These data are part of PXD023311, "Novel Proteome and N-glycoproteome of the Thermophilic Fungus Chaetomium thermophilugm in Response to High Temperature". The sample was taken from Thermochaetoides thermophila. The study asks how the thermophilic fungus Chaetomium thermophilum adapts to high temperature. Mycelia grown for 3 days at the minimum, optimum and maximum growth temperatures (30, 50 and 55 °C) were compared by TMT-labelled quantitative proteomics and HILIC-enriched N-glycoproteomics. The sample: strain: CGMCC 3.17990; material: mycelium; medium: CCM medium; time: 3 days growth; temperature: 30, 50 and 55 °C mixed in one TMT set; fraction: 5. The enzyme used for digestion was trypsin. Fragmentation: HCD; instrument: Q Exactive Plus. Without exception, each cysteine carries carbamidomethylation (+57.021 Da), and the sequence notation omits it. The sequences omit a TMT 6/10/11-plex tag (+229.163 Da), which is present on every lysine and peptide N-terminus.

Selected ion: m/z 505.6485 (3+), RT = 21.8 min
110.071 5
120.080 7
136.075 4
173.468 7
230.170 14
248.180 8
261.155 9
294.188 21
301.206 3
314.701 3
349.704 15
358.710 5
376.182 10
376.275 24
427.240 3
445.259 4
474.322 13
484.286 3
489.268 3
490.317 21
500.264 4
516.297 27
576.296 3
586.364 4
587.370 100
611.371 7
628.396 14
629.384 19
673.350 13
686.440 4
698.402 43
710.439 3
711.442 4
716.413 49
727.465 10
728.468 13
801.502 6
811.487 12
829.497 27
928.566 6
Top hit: AGSAISLVPNK (firm)
Modifications: only the fixed ones
Elemental formula: C62[13C]8H121N15[15N]2O19
Calculated mass: 1513.9234 Da
Precursor error: +0.2 ppm
Share of listed intensity explained: 70%
Backbone bonds with an ion: 9 of 10
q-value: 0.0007
Measured neutral mass: 1513.924 Da
Order not fixed by the main ion series: G2-S3
Peak assignments: 230.170 -> whole tag, 294.188 -> y3++, 301.206 -> b1, 376.275 -> y1, 445.259 -> b3, 490.317 -> y2, 516.297 -> b4, 587.370 -> y3, 611.371 -> b5-H2O, 629.384 -> b5, 686.440 -> y4, 698.402 -> b6-H2O, 716.413 -> b6, 801.502 -> a7, 811.487 -> b7-H2O, 829.497 -> b7, 928.566 -> b8